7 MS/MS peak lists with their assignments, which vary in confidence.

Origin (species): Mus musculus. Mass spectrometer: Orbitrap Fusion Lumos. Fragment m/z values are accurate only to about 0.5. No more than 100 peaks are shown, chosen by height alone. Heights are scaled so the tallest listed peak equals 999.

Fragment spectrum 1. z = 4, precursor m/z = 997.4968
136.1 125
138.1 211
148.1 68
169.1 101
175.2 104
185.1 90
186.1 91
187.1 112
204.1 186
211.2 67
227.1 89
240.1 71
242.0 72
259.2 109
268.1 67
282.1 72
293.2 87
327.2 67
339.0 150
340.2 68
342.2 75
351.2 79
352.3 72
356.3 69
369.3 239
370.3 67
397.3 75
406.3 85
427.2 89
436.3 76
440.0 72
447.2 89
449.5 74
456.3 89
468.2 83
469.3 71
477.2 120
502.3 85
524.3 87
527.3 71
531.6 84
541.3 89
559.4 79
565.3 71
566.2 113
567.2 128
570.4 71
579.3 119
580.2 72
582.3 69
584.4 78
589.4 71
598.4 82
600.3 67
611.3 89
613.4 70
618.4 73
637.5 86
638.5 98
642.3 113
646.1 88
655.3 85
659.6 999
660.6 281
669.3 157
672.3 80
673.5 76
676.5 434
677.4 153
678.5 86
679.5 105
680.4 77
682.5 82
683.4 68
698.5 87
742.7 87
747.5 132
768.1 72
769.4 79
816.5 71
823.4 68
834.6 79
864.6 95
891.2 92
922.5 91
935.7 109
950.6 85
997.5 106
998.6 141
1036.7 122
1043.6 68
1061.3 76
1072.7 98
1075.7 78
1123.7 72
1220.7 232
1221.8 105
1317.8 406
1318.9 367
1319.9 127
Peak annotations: no ion series assigned
Top hit: unidentified

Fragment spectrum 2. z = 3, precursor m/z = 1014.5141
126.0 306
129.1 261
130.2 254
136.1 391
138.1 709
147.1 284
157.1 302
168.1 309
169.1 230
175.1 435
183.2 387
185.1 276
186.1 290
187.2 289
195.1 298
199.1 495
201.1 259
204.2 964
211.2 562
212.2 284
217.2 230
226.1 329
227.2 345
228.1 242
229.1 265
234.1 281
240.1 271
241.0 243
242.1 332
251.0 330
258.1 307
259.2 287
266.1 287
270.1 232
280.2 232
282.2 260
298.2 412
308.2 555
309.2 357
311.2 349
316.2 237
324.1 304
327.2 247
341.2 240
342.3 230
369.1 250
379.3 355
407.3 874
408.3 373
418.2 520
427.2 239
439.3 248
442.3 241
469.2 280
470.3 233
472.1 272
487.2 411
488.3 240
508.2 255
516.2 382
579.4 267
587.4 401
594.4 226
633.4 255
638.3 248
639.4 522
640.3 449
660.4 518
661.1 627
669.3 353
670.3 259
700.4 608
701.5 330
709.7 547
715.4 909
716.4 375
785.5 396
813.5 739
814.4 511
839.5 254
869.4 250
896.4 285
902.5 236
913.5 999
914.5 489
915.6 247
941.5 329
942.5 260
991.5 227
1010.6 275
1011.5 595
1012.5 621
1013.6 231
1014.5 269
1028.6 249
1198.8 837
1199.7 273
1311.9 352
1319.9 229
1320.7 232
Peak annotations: y1 = 147.1, y2 = 234.1, y4 = 418.2, y6 = 716.4, y8 = 914.5, y9 = 1011.5, y12 = 1320.7, b5 = 587.4, b6 = 700.4, b8 = 941.5, b9 = 1028.6, b11 = 1198.8, b12 = 1311.9, y2-NH3 = 217.2, y7-H3PO4 = 715.4, y8-H2O = 896.4, y9-H3PO4 = 913.5, b9-H2O = 1010.6, a1 or y1-H2O = 129.1, b7²⁺ or y7²⁺ = 407.3, y7 or b7 = 813.5, y13-H3PO4 or y25-NH3²⁺ = 1319.9, b6 M+1 = 701.5, y8 M+1 = 915.6, b11 M+1 = 1199.7
Top hit: RETEALLQSIGISPEPPLVPTPMS[Phospho]PSSK
Match confidence: fairly high
Mods: phosphorylation on S24
Chemical formula: C130H218N33O46PS
Order not shown by the fragments: R1-A5, L7-Q8, I10-G11, S13-P16, P17-V19, T21-P22, M23-S24, P25-S26

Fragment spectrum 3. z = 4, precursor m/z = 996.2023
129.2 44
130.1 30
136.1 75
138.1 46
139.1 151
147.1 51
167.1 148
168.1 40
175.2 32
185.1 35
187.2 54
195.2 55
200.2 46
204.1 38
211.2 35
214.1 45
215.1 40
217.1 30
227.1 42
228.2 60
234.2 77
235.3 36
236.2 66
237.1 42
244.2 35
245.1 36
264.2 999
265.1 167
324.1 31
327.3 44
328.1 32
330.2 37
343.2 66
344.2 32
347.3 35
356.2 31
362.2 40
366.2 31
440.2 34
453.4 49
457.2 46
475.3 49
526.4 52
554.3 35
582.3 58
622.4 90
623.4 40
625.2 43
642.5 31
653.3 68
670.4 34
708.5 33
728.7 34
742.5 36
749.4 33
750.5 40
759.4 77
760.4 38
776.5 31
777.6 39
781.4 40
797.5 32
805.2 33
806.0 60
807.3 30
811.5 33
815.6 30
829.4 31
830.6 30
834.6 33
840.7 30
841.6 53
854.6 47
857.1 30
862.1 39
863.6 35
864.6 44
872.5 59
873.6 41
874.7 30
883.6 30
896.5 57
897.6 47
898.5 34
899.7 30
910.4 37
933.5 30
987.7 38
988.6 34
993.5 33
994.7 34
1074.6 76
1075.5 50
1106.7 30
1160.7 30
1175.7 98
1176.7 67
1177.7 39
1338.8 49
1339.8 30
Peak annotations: y1 = 147.1, y2 = 234.2, y3 = 347.3, y4 = 475.3, y5 = 622.4, y6 = 759.4, y7 = 872.5, y8 = 987.7, y9 = 1074.6, y10 = 1175.7, y11 = 1338.8, b3 = 362.2, y1-H2O = 129.2, y2-NH3 = 217.1, b2-H3PO4 = 167.1, b3-H3PO4 = 264.2, immonium Y = 136.1, y5 M+1 = 623.4, y6 M+1 = 760.4, y7 M+1 = 873.6, y9 M+1 = 1075.5, y10 M+1 = 1176.7, y11 M+1 = 1339.8
Top hit: S[Phospho]PPPPEEEAKDEEEDQTLVNLDTYTSDLHFQISK
Match confidence: very low
Not ruled out: SPPPPEEEAKDEEEDQTLVNLDT[Phospho]YTSDLHFQISK, very low; SPPPPEEEAKDEEEDQT[Phospho]LVNLDTYTSDLHFQISK, very low
The doubt is over which residue is modified.

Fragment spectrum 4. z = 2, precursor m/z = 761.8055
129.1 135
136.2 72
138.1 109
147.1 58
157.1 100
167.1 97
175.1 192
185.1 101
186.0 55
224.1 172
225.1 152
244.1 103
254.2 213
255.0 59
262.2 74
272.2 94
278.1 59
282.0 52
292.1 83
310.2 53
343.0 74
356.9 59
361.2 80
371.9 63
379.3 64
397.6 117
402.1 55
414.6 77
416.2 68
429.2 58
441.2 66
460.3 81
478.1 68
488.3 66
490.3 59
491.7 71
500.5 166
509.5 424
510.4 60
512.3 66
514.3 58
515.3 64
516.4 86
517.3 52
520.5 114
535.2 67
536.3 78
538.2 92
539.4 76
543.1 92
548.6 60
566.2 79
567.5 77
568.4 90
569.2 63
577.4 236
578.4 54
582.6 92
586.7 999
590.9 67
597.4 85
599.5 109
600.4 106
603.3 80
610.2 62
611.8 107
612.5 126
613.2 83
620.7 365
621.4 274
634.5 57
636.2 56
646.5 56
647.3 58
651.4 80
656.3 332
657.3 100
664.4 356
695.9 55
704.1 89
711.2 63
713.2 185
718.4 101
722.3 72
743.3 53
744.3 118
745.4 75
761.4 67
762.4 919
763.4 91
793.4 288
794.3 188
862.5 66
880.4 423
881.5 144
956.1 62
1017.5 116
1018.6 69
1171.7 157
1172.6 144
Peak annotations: y1 = 175.1, y2 = 262.2, y4 = 512.3, y6 = 656.3, y7 = 793.4, y8 = 880.4, y9 = 1017.5, y9²⁺ = 509.5, y11 = 1171.7, y11²⁺ = 586.7, y13²⁺ = 718.4, b2 = 185.1, y2-H2O = 244.1, y8-H2O = 862.5, y12-H3PO4²⁺ = 620.7, b2-H2O = 167.1, b3-H3PO4 = 254.2, b5-H2O = 488.3, a5 = 478.1, a2 or y1-H2O = 157.1, immonium Y = 136.2, y6 M+1 = 657.3, y7 M+1 = 794.3, y8 M+1 = 881.5, y9 M+1 = 1018.6, y11 M+1 = 1172.6
Top hit: SPS[Phospho]PGHSHGSYSSR
Match confidence: high
Mods: phosphorylation on S3
Chemical formula: C59H88N21O25P
Order not shown by the fragments: P4-G5, G9-S10, Y11-S12

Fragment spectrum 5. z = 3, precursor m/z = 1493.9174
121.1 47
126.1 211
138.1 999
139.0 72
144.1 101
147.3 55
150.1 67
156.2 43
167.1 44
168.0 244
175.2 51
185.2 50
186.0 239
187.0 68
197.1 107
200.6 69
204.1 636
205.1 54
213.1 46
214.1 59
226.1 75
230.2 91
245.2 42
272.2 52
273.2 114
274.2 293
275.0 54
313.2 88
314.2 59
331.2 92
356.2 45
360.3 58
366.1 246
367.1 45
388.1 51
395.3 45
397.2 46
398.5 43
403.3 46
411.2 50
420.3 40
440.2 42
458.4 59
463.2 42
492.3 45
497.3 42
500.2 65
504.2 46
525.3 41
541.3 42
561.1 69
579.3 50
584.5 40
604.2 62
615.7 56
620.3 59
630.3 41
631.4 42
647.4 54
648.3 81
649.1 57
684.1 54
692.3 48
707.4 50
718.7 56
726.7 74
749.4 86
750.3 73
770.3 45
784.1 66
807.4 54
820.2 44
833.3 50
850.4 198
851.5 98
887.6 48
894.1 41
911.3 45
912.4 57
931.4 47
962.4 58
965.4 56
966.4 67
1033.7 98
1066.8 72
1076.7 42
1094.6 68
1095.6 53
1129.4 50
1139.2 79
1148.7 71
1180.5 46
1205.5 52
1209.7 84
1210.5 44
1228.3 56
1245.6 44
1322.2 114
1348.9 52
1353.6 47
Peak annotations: no ion series assigned
Top hit: no reliable match

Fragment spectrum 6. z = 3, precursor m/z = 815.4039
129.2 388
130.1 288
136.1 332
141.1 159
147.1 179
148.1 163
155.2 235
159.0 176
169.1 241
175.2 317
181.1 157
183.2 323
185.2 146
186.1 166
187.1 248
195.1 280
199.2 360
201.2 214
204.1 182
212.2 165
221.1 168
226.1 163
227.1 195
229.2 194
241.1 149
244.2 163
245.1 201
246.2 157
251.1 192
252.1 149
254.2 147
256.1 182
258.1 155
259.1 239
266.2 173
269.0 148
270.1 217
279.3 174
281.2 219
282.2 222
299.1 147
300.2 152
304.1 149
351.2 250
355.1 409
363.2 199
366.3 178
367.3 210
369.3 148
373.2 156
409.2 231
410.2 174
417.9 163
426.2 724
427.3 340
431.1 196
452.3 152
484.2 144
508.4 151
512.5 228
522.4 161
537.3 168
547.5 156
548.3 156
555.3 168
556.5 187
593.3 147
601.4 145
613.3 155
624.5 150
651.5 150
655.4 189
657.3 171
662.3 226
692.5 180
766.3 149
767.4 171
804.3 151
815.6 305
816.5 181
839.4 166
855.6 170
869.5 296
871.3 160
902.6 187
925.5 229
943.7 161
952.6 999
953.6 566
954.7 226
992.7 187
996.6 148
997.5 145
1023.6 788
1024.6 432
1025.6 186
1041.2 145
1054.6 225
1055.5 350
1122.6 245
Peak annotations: y1 = 175.2, y4 = 426.2, y6 = 655.4, y8 = 855.6, y9 = 952.6, y10 = 1023.6, b2 = 270.1, b6 = 766.3, b7 = 869.5, b4-H2O = 548.3, b9-H3PO4 = 925.5, a1 = 129.2, a3 or y4-NH3 = 409.2, b9²⁺ or y10²⁺ = 512.5, y11 or b10 = 1122.6, y9 M+1 = 953.6, y10 M+1 = 1024.6
Top hit: RLS[Phospho]EEACPGVLSVAPTVTQPPGR
Match confidence: fairly high
Mods: phosphorylation on S3
Chemical formula: C101H171N30O36PS
Order not shown by the fragments: R1-L2, S3-A6, P8-V13, T16-V17, T18-Q19, P20-G22

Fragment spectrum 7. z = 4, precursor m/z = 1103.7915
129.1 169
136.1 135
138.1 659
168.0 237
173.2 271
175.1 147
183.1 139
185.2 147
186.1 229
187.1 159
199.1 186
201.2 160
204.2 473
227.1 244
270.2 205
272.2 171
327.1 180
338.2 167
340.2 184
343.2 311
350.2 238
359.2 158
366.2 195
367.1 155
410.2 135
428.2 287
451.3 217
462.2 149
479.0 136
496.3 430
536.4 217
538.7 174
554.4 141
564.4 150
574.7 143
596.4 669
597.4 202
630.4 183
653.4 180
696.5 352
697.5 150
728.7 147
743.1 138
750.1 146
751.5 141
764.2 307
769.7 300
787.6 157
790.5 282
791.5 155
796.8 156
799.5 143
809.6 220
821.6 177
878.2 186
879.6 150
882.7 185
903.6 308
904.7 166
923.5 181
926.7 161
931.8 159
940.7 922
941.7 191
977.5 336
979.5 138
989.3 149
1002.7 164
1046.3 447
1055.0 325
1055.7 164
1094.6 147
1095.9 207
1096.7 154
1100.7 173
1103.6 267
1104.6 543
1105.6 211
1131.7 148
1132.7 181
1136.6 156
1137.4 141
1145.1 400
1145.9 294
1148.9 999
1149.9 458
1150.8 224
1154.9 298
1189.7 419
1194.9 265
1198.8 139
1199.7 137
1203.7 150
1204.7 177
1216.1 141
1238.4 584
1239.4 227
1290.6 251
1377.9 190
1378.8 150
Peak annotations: y3 = 359.2, y4 = 496.3, y6 = 696.5, y7 = 809.6, y10 = 1148.9, y12 = 1377.9, b3 = 343.2, b9 = 977.5, b18²⁺ = 940.7, b23²⁺ = 1203.7, b6-H3PO4 = 596.4, b12-H3PO4 = 1136.6, b22-H2O²⁺ = 1145.1, b20²⁺ or b31³⁺ = 1046.3, immonium Y = 136.1, b6-H3PO4 M+1 = 597.4, y6 M+1 = 697.5, b12-H3PO4 M+1 = 1137.4, y10 M+1 = 1149.9, y12 M+1 = 1378.8
Top hit: DARPSS[Phospho]PADVASNSSHGYPNDTVSLASSIATQPELITVHIVK
Match confidence: medium
Not ruled out: DARPS[Phospho]SPADVASNSSHGYPNDTVSLASSIATQPELITVHIVK, very low
The doubt is over which residue is modified.